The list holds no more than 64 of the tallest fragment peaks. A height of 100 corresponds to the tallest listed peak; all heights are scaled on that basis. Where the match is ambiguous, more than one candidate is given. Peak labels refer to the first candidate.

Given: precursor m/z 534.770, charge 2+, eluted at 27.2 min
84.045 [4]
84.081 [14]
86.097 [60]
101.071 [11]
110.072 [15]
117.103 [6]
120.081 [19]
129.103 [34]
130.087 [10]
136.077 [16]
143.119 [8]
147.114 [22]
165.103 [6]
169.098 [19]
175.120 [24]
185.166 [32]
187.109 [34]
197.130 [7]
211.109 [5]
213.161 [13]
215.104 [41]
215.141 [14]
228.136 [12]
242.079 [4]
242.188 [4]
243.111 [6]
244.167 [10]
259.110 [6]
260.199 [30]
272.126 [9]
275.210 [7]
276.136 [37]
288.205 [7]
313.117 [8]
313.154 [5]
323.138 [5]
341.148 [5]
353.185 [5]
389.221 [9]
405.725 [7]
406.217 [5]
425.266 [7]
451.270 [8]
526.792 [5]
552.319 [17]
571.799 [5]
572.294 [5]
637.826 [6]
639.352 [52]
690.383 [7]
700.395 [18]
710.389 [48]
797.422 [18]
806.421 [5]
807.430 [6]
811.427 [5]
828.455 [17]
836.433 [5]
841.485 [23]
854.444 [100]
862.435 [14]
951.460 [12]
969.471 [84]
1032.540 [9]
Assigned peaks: [(175.12, "y1"), (288.21, "y2"), (451.27, "y3"), (552.32, "y4"), (639.35, "y5"), (710.39, "y6"), (797.42, "y7"), (854.44, "y8"), (969.47, "y9"), (215.10, "b2"), (272.13, "b3"), (836.43, "y8-H2O"), (951.46, "y9-H2O"), (341.15, "b4-H2O"), (187.11, "a2"), (86.10, "immonium L/I"), (136.08, "immonium Y")]
Match: VDGSASTYLR (99%)
Elemental formula: C45H73N13O17; Share of listed intensity explained: 51%; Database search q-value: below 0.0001; Order taken from the database: none

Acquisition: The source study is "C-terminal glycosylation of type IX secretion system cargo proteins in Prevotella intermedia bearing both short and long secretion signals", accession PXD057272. Sampled organism(s): Prevotella intermedia ATCC 25611 = DSM 20706. Conditions of this sample: strain: ATCC 25611; medium: brain-heart infusion and tryptic soy broth with hemin, vitamin K and cysteine; time: 24 h growth. The proteins had been digested by trypsin. Spectrometer: Orbitrap Fusion Lumos.